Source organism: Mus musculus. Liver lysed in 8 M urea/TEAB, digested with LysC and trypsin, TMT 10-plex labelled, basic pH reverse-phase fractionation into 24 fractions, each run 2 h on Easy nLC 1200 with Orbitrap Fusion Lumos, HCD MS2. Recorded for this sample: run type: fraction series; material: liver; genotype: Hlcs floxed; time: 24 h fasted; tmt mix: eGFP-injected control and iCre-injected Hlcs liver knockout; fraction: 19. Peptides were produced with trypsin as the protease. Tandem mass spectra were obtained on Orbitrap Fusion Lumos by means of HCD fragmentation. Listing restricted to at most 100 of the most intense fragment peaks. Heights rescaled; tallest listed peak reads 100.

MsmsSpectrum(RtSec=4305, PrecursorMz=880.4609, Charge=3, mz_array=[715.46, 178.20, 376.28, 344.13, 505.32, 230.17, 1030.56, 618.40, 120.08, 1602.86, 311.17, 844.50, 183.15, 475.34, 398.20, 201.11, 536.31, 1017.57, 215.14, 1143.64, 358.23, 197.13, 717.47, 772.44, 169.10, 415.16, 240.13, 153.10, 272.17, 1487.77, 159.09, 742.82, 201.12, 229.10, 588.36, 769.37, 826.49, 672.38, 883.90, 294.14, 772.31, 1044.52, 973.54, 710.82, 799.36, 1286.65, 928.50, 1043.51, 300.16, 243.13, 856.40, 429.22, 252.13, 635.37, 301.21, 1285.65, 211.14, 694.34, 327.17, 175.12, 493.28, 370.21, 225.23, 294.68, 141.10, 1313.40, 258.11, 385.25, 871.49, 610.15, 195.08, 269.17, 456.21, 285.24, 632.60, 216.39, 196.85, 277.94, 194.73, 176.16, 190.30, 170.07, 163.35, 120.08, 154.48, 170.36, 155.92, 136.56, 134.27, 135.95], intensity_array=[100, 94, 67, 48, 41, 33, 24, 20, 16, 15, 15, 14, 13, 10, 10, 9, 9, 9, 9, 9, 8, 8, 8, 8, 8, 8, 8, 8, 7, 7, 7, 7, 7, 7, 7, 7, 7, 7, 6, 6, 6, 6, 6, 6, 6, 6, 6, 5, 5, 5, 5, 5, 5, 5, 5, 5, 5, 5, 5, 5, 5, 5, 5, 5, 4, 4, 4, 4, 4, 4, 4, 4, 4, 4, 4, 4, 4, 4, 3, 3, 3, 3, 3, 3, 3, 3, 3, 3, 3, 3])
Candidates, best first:
- ELESPAAASLLAPMDLGEEPLEK[TMT6plex] | 99%
Mods: a TMT 6/10/11-plex tag on K23 | Formula: C113[13C]4H192N25[15N]O40S | Monoisotopic mass: 2638.3614 Da | Precursor mass error: -0.2 ppm | Intensity explained: 49% | Cleavages seen: 11 of 22
Assignments: 376.28 y1 | 505.32 y2 | 618.40 y3 | 715.46 y4 | 358.23 y4^2 | 844.50 y5 | 973.54 y6 | 1030.56 y7 | 1143.64 y8 | 243.13 b2 | 769.37 b8 | 856.40 b9 | 826.49 y5-H2O | 215.14 a2 | 240.13 int PAA | 300.16 int LGE | 311.17 int PAAA | 327.17 int SPAA | 344.13 int PMD | 385.25 int ASLL | 398.20 int PAAAS | 415.16 int APMD | 230.17 cleaved tag